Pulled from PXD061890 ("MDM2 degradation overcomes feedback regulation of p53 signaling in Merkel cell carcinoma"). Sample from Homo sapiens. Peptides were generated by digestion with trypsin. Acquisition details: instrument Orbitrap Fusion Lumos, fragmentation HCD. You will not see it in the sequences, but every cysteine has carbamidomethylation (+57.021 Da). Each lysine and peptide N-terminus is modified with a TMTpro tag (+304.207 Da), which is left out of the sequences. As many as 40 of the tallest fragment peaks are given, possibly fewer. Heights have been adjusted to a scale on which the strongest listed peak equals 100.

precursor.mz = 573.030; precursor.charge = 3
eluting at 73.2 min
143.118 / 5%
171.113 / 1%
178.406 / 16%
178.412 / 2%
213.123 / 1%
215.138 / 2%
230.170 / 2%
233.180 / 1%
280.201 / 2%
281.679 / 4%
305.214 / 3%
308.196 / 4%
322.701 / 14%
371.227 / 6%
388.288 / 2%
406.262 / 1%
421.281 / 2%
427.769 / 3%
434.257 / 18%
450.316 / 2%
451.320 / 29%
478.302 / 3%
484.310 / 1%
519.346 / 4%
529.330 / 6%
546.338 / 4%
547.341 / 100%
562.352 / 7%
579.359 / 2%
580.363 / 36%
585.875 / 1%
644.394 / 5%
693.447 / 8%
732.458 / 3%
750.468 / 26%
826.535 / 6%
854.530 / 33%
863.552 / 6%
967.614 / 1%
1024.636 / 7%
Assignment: EIPPLLGLEK
Estimated confidence: 99%
Runners-up: nothing close
Molecular formula: C68[13C]14H139N13[15N]4O21 | Calculated mass: 1716.0683 Da | Share of listed intensity explained: 84% | Cleavages seen: 8 of 9 | Source protein: HAUS augmin-like complex subunit 4 (HAUS4, Q9H6D7) | Protein's organism: Homo sapiens | Stretches of unproven order: P4-L5
Peak identities: 547.341 [b2], 580.363 [y2], 854.530 [b5], 451.320 [y1], 750.468 [y4], 434.257 [b1], 693.447 [y3], 562.352 [y2-H2O], 1024.636 [b7], 826.535 [a5], 863.552 [y5], 529.330 [b2-H2O], 143.118 [LG-CO internal], 644.394 [b3], 281.679 [y2-H2O^2+], 519.346 [a2], 308.196 [IPP internal], 732.458 [y4-H2O], 305.214 [whole tag], 478.302 [PPLLG internal], 421.281 [IPPL internal], 967.614 [b6], 585.875 [y8^2+], 171.113 [LG internal], 406.262 [a1]